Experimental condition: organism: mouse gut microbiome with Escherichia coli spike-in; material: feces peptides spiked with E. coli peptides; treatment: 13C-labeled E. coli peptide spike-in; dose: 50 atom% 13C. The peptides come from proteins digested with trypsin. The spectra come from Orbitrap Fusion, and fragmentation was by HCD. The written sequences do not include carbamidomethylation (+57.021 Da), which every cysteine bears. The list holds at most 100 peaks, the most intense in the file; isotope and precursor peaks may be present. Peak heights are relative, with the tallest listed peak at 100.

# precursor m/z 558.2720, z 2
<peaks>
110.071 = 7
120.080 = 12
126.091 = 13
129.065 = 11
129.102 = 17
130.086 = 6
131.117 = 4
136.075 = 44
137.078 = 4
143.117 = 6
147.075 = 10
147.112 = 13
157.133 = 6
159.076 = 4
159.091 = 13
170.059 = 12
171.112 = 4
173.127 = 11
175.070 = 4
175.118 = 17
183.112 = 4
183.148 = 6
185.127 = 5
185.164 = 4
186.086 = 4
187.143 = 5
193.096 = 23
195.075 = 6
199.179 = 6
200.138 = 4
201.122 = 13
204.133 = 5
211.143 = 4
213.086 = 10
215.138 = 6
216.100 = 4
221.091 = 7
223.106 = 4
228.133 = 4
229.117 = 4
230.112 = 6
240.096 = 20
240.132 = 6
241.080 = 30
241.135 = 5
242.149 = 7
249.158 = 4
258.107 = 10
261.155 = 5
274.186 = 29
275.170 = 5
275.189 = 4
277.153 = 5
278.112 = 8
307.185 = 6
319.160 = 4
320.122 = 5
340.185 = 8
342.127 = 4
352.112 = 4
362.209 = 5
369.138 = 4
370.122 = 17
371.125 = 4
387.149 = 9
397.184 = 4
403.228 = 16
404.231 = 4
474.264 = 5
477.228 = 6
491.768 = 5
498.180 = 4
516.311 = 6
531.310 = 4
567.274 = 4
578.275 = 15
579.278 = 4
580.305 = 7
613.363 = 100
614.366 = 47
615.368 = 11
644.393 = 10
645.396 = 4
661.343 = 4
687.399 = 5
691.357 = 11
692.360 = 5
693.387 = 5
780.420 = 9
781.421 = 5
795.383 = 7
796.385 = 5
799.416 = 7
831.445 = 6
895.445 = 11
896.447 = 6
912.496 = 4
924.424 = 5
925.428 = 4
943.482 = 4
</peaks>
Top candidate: GYGFITGTDGK [0.99]
Chemical formula: C50H74N12O17; Monoisotopic mass: 1114.5295 Da; Order not fixed by the main ion series: G1-Y2, G7-T8
Peak annotations:
- 147.112: y1
- 204.133: y2
- 319.160: y3
- 477.228: y5
- 578.275: y6
- 691.357: y7
- 895.445: y9
- 221.091: b2
- 278.112: b3
- 129.102: y1-H2O
- 130.086: y1-NH3
- 230.112: y5-H2O²⁺
- 193.096: a2
- 120.080: immonium F
- 136.075: immonium Y
- 137.078: immonium Y iso1
- 579.278: y6 iso1
- 692.360: y7 iso1
- 896.447: y9 iso1